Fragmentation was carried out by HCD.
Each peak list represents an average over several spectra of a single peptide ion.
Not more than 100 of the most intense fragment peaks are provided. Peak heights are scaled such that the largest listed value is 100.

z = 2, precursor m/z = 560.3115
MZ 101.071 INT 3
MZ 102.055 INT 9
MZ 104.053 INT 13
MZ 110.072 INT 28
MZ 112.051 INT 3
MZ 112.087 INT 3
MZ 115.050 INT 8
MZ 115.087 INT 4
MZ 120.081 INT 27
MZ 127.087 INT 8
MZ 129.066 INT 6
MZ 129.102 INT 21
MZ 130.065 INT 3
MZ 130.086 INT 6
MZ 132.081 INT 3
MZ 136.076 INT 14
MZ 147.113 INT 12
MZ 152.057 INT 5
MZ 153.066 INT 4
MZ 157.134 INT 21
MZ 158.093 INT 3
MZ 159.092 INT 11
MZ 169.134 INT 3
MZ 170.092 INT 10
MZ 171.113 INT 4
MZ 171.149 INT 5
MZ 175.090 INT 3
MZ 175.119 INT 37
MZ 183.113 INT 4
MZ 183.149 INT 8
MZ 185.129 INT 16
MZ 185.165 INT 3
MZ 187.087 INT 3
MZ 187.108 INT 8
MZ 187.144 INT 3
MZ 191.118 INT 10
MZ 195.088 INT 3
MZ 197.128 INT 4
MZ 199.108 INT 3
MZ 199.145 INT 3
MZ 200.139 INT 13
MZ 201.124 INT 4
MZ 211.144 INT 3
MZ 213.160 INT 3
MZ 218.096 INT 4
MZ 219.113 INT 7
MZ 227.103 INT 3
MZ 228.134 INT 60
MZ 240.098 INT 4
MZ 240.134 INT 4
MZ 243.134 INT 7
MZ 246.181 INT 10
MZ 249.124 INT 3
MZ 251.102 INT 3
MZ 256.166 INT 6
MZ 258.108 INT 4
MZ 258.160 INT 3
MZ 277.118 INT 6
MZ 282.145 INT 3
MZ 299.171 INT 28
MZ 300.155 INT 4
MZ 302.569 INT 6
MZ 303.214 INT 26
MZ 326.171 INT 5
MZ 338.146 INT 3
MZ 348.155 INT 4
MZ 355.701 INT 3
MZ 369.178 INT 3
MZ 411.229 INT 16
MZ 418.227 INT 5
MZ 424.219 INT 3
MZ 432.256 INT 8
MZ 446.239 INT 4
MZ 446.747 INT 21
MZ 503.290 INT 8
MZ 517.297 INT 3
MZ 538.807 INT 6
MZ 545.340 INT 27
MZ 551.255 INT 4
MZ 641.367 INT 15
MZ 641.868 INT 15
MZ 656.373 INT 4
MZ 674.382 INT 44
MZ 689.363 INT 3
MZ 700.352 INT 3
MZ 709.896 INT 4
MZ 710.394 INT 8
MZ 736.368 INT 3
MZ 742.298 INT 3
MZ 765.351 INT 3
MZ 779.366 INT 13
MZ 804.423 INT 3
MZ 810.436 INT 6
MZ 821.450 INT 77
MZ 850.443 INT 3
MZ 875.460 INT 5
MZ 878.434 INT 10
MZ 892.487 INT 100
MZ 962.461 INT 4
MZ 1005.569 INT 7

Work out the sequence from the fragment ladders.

A precursor at m/z 560.3115 with charge 2+ means a neutral mass of 1118.608 Da.

y series read C-terminus first; origin at water plus a proton (19.018):
y1 175.119: +156.101 = R
y2 303.214: +128.095 = K
y3 432.256: +129.042 = E
y4 545.340: +113.084 = L/I
y5 674.382: +129.042 = E
y6 821.450: +147.068 = F
y7 892.487: +71.037 = A
y8 1005.569: +113.082 = L/I
Remaining mass between the last y ion and MH+: 114.05 = a mass that would fit N, or G + G

For the b series, read from the N-terminus and start from a proton (1.007):
b? 115.050: +114.043 = a mass that would fit N, or G + G
b? 228.134: +113.084 = L/I
b? 299.171: +71.037 = A
b? 446.239: +147.068 = F

That gives [gap 114.043]LAFELEKR; these steps do not settle the rest. Read L as L or I.

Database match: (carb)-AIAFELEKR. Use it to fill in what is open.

Gap 114.043 -> (carb)-A (114.043)
Its calculated mass is 1118.608 Da, and the precursor gives 1118.608.

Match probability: 99%
Marked peaks:
imm(E) 102.055
imm(R-NH3) 112.087
b1+ 115.050
imm(F) 120.081
internal IA-CO 157.134
y1-NH3+ 158.093
y1+ 175.119
internal IA 185.129
internal AF-CO 191.118
a2+ 200.139
internal AF 219.113
b2+ 228.134
internal EL 243.134
internal FE-CO 249.124
internal FE 277.118
b3+ 299.171
y2+ 303.214
internal AFE 348.155
y6++ 411.229
y3+ 432.256
b4+ 446.239
y7++ 446.747
y8++ 503.290
y4+ 545.340
y5-H2O+ 656.373
y5+ 674.382
y6-NH3+ 804.423
y6+ 821.450
y7-NH3+ 875.460
y7+ 892.487
y8+ 1005.569